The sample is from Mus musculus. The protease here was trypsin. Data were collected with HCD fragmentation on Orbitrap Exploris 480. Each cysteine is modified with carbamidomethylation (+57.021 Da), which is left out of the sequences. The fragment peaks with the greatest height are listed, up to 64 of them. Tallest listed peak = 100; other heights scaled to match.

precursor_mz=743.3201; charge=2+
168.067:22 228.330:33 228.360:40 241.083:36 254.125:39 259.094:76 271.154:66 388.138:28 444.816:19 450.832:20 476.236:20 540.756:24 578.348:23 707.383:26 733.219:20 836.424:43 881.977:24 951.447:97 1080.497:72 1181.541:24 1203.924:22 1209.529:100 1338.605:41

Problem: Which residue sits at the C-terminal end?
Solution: Residue: glutamate (E).

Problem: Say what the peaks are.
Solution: 271.154 b2 +NR, 578.348 b5 +PPL, 707.383 b6 +E, 836.424 b7 +E, 951.447 b8 +D, 476.236 b8++, 1080.497 b9 +E, 540.756 b9++, 1209.529 b10 +E, 1338.605 b11 +E, 259.094 y2-H2O, 388.138 y3-H2O, 254.125 b2-NH3

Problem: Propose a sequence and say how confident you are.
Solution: {"NRPPLEEDEEEE": "99%"}

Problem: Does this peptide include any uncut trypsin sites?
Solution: Count: 0.

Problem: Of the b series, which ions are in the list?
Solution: b2, b5, b6, b7, b8, b9, b10 and b11.

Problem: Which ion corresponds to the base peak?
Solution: Peak at m/z 1209.529, assigned b10: the first 10 residues (NRPPLEEDEE), charge 1+.